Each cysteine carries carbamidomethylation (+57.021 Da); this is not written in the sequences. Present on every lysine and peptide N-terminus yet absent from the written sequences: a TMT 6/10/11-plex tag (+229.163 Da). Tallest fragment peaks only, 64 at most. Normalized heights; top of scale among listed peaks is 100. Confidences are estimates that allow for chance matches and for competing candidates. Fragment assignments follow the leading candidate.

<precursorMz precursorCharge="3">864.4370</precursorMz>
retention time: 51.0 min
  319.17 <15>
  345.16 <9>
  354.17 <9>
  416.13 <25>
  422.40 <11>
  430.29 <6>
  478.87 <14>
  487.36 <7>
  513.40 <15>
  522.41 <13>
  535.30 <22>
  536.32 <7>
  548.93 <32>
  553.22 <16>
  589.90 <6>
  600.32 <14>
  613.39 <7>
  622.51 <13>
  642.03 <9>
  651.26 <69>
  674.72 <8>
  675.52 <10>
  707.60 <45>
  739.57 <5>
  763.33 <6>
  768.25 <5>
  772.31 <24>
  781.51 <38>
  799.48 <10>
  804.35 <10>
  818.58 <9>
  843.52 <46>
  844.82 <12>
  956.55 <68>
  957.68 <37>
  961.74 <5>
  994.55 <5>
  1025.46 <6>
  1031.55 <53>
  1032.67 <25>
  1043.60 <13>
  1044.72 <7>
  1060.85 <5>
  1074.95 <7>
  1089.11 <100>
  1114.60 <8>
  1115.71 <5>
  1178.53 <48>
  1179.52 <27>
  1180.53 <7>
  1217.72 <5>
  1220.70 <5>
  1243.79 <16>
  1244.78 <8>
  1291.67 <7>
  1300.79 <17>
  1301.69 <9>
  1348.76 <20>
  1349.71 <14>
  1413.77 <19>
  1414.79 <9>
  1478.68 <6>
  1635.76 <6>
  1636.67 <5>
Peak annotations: 319.17 = y2+; 416.13 = y3+; 422.40 = b7++; 430.29 = b2+; 478.87 = b8++; 487.36 = b3+; 522.41 = b9++; 535.30 = y4-H2O+; 536.32 = y4-H2O+ 13C; 553.22 = y4+; 589.90 = y9++; 600.32 = b4+; 613.39 = b11-H2O++; 622.51 = b11++; 642.03 = b12-H2O++; 651.26 = b12++; 674.72 = y11++; 707.60 = b13++; 739.57 = y12++; 763.33 = y6-H2O+; 772.31 = b6+; 781.51 = y6+; 804.35 = b21+++; 818.58 = y14++; 843.52 = b7+; 956.55 = b8+; 957.68 = b8+ 13C; 961.74 = b17-H2O++; 1025.46 = b9-H2O+; 1031.55 = y8+; 1032.67 = y8+ 13C; 1043.60 = b9+; 1044.72 = b9+ 13C; 1114.60 = b10+; 1115.71 = b10+ 13C; 1178.53 = y9+; 1179.52 = y9+ 13C; 1243.79 = b11+; 1244.78 = b11+ 13C; 1291.67 = y10+; 1300.79 = b12+; 1301.69 = b12+ 13C; 1348.76 = y11+; 1349.71 = y11+ 13C; 1413.77 = b13+; 1414.79 = b13+ 13C; 1635.76 = y14+; 1636.67 = y14+ 13C
Interpretation: TVGLGDAISAEGLFYSEVHPHY
ID confidence: 99%
Could also be: none close
Modified residues: only the fixed ones
Monoisotopic mass: 2590.2907 Da
Mass error: -0.6 ppm
Cleavages seen: 17 of 21
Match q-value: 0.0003
Organism: Homo sapiens
Measured neutral mass: 2590.289 Da
Order not shown by the fragments: T1-V2, G5-D6, Y15-S16, E17-V18

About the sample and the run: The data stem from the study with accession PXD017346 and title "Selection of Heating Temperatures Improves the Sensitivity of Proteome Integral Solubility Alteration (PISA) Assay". The biological source of the sample is Homo sapiens. The study evaluates how the choice of heating temperatures affects the sensitivity of the proteome integral solubility alteration (PISA) thermal shift assay. Human cell line lysate was treated with a ligand (here 10 mM NAD) or control, heated at selected temperatures (52 and 54 °C), and the soluble fractions were compared by TMT-based quantitative proteomics. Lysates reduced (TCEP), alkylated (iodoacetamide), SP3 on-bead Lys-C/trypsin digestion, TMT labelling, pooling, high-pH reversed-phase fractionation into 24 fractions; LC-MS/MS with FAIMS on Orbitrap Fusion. Conditions of this sample: material: cell line lysate. Enzymatic digestion was performed using trypsin. Fragmentation: CID; instrument: Orbitrap Fusion. The fragment scans are low resolution (about ±0.5 m/z).